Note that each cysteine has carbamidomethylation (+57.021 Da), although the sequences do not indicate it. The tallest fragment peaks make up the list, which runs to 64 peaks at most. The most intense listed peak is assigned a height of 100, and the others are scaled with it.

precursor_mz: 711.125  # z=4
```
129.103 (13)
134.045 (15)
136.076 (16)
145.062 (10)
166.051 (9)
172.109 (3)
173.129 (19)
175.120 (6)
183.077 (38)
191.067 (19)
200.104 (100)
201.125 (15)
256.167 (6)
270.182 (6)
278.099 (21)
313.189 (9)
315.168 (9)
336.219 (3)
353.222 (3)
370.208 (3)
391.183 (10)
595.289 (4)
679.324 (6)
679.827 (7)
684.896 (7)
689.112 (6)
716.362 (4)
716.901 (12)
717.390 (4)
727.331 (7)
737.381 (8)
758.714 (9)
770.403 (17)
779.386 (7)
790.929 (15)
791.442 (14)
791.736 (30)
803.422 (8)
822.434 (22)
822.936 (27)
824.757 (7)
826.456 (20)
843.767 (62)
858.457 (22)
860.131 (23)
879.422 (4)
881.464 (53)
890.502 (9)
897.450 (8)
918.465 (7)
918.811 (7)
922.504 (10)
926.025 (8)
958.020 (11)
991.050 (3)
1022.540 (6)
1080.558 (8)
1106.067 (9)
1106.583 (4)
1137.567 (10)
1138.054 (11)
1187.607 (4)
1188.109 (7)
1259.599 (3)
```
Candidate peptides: {"AQIGVVDDEAKAPDLM(ox)QIMEAVLGRR": "about even, 55%", "AQIGVVDDEAKAPDLMQIM(ox)EAVLGRR": "about even, 40%"}
The peaks do not settle the modification site.
From protein: Villin-like protein (VILL, O15195)
Location: 205-230
What each peak is under the best match:
```
129.103 (13) <?>
134.045 (15) <?>
136.076 (16) <?>
145.062 (10) <?>
166.051 (9) <?>
172.109 (3) <a2>
173.129 (19) <?>
175.120 (6) <y1>
183.077 (38) <b2-NH3>
191.067 (19) <?>
200.104 (100) <b2>
201.125 (15) <?>
256.167 (6) <internal-GVV>
270.182 (6) <internal-IGV>
278.099 (21) <?>
313.189 (9) <b3>
315.168 (9) <?>
336.219 (3) <y6++>
353.222 (3) <?>
370.208 (3) <b4>
391.183 (10) <?>
595.289 (4) <?>
679.324 (6) <?>
679.827 (7) <?>
684.896 (7) <y12-CH4SO++>
689.112 (6) <?>
716.362 (4) <?>
716.901 (12) <y12++>
717.390 (4) <?>
727.331 (7) <?>
737.381 (8) <?>
758.714 (9) <y20+++>
770.403 (17) <?>
779.386 (7) <?>
790.929 (15) <?>
791.442 (14) <?>
791.736 (30) <y21+++>
803.422 (8) <?>
822.434 (22) <?>
822.936 (27) <y14++>
824.757 (7) <y22+++>
826.456 (20) <y15-CH4SO++>
843.767 (62) <y23+++>
858.457 (22) <y15++>
860.131 (23) <?>
879.422 (4) <?>
881.464 (53) <y24+++>
890.502 (9) <y16-CH4SO++>
897.450 (8) <?>
918.465 (7) <?>
918.811 (7) <?>
922.504 (10) <y16++>
926.025 (8) <y17-CH4SO++>
958.020 (11) <y17++>
991.050 (3) <?>
1022.540 (6) <y18++>
1080.558 (8) <?>
1106.067 (9) <?>
1106.583 (4) <?>
1137.567 (10) <y20++>
1138.054 (11) <?>
1187.607 (4) <?>
1188.109 (7) <?>
1259.599 (3) <?>
```

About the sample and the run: Material from Homo sapiens was analysed. The proteins underwent trypsin digestion. The spectra were recorded with HCD fragmentation.